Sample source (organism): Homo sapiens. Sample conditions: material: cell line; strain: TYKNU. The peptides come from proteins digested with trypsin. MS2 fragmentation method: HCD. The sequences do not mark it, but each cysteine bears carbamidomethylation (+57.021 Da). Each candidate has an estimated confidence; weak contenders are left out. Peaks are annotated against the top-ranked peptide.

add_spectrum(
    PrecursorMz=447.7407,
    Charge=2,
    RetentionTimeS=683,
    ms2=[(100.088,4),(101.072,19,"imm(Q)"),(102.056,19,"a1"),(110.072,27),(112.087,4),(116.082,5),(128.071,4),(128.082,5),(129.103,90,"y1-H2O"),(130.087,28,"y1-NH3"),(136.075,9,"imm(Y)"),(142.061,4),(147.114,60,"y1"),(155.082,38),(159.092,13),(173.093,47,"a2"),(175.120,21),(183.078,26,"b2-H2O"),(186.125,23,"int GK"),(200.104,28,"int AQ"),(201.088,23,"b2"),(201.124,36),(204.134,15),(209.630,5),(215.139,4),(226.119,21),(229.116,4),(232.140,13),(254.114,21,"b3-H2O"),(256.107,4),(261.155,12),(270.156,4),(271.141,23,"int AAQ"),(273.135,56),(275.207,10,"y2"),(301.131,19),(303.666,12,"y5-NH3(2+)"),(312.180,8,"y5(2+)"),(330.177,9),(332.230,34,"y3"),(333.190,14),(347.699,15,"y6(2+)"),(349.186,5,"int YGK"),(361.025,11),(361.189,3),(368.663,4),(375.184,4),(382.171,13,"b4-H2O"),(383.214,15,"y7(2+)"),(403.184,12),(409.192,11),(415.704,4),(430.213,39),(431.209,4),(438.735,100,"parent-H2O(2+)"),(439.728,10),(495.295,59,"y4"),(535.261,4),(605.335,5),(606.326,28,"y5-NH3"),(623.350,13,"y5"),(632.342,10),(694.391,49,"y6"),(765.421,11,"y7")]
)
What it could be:
1) EAAQYGKK: near certain, 99%
Modifications: none | Precursor error: +6.9 ppm | Cleavages seen: 7 of 7 | Organism: Homo sapiens | Order taken from the database: none